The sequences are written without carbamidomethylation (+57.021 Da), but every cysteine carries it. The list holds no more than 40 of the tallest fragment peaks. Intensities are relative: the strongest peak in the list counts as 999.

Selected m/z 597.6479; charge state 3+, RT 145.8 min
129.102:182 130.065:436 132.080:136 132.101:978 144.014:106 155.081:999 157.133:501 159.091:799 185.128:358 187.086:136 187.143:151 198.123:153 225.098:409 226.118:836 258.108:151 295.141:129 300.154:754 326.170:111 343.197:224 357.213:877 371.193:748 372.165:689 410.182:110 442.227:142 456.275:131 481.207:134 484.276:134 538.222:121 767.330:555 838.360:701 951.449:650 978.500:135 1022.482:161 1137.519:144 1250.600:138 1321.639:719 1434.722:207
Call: IADALASAAGHLDDLPGAL (prob. 0.90)
Formula: C78H127N21O27 | Calculated mass: 1789.9210 Da | Precursor mass error: +0.5 ppm | Intensity explained: 49% | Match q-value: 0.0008 | Precursor neutral mass: 1789.922 Da | Peptide ends: one end was not made by the enzyme
Assigned peaks:
y1 +L 132.101
y4 +PGA 357.213
b2 +IA 185.128
b3 +D 300.154
b4 +A 371.193
b5 +L 484.276
b11 978.500
b14 +LDD 1321.639
b15 +L 1434.722
a2 157.133
a4 343.197
int PGA 226.118
int ADA 258.108
int DLP 326.170
int HLDD 481.207

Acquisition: The digestion used trypsin. For these measurements the instrument was Q Exactive Plus.